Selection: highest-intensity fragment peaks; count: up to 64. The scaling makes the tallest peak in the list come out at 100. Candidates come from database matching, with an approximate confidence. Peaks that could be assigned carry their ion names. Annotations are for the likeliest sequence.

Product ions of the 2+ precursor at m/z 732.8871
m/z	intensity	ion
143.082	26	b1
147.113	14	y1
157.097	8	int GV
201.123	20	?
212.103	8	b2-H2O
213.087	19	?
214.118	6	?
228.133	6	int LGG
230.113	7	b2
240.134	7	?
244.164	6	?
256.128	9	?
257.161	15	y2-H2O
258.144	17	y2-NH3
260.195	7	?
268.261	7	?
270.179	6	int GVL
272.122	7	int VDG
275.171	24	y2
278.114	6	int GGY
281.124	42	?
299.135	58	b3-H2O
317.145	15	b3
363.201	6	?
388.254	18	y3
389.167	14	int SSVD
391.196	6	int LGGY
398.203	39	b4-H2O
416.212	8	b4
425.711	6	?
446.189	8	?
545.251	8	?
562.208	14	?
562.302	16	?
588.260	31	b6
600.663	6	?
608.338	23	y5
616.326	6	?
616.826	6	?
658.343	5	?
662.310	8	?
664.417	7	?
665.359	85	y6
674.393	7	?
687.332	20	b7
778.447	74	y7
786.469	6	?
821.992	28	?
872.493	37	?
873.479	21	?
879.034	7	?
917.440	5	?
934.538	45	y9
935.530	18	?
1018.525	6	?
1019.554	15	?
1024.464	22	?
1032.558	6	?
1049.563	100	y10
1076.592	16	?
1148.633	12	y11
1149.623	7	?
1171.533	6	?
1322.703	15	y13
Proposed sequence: [Carbamyl]-VSSVDGVLGGYIQK
Estimated confidence: 99%
Also possible: -
Error: -1.6 ppm
Explained intensity: 62%
Bonds covered: 12 of 13
Protein: Retinoblastoma-associated protein (RB1, P06400)
Location: 81-94
Measured neutral mass: 1463.760 Da

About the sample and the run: Sample species: Homo sapiens. Experimental condition: strain: NB4; material: cells; medium: RPMI-1640; method: label-free nanoLC-MS/MS, Q Exactive, Top10 HCD. The protease here was trypsin. The fragments were produced by HCD.